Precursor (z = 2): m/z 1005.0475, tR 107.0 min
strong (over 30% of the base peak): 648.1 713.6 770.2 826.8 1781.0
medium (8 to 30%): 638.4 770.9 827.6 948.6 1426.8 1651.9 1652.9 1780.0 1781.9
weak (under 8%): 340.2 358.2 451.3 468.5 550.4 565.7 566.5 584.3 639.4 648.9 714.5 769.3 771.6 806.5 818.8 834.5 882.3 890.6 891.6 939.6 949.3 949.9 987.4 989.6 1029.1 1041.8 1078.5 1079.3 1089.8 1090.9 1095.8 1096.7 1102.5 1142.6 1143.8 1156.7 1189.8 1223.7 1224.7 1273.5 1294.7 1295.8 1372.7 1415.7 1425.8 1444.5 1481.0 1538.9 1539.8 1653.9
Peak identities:
358.2,y3
584.3,y5
638.4,b3
834.5,b5
948.6,b6
1095.8,b7
1223.7,b8
1294.7,b9
1425.8,b10
1538.9,b11
1651.9,b12
1780.0,b13
340.2,y3-H2O
806.5,a5
639.4,b3 isotope
1096.7,b7 isotope
1539.8,b11 isotope
Peptide: [TMTpro]-YGLPVNFQAMLLQPN, 0.90
Mods: a TMTpro tag on the N-terminus; Molecular formula: C87[13C]7H146N20[15N]2O24S; Theoretical neutral mass: 2008.0777 Da; Precursor mass error: +1.4 ppm; Bonds covered: 10 of 14; From protein: V-type proton ATPase subunit C 1 (ATP6V1C1, P21283); Location: 310-324; Species: Homo sapiens; Termini: one end was not made by the enzyme; Order taken from the database: Y1-L3, P4-V5, P14-N15

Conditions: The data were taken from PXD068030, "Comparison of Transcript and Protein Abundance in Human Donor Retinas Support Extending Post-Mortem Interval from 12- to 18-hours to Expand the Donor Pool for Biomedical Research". Sample from Homo sapiens. Sample conditions: material: retina (macular punch inferior to fovea); mixed in multiplex: post-mortem interval 12 h and 18 h, 7 donors; fraction: high pH fraction 33% acetonitrile. Protein cleavage by trypsin. Spectra were acquired by CID fragmentation; the instrument was Orbitrap Eclipse. Fragments were measured at unit resolution, so match them within 0.5 m/z.